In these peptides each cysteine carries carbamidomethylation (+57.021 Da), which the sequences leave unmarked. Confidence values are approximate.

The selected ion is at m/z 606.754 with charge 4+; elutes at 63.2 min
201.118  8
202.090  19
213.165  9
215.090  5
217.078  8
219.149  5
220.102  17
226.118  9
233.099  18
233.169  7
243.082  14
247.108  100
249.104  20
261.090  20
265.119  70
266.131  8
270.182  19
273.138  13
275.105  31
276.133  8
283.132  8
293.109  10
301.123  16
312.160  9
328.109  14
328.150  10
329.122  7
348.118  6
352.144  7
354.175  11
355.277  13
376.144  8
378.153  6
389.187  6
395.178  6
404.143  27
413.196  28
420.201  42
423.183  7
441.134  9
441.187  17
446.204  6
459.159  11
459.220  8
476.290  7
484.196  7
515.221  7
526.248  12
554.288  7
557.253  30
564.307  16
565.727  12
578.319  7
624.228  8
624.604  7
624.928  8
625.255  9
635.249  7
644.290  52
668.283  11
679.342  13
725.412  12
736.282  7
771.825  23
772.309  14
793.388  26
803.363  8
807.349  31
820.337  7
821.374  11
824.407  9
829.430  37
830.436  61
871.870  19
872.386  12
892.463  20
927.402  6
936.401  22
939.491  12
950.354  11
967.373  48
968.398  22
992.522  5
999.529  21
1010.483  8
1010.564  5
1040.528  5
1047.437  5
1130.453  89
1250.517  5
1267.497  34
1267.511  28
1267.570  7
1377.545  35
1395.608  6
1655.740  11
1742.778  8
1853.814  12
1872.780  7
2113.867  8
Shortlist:
#1 EYEMESLFQHYCYSHGGMR (secure, 99%)
Chemical formula: C105H146N28O33S3; Monoisotopic mass: 2422.9769 Da; Share of listed intensity explained: 43%; Bond coverage: 13 of 18; Precursor neutral mass: 2422.987 Da
Labelled peaks:
  420.201 y4
  557.253 y5
  644.290 y6
  807.349 y7
  967.373 y8
  484.196 y8^2
  1130.453 y9
  565.727 y9^2
  1267.511 y10
  771.825 y12^2
  1655.740 y13
  1742.778 y14
  871.870 y14^2
  936.401 y15^2
  624.604 y15^3
  668.283 y16^3
  293.109 b2
  202.090 y4-NH3^2
  395.178 y7-H2O^2
  950.354 y8-NH3
  625.255 y10-H2O^2
  1377.545 y11-H2O
  1853.814 y15-H2O
  927.402 y15-H2O^2
  2113.867 y17-H2O
  275.105 b2-H2O
  404.143 b3-H2O
  265.119 a2
  261.090 EM internal
  276.133 FQ internal

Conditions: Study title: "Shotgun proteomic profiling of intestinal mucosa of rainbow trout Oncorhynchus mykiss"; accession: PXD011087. The sample is from Oncorhynchus mykiss. Peptides were produced with trypsin as the protease. The mass spectrometer was TripleTOF 5600.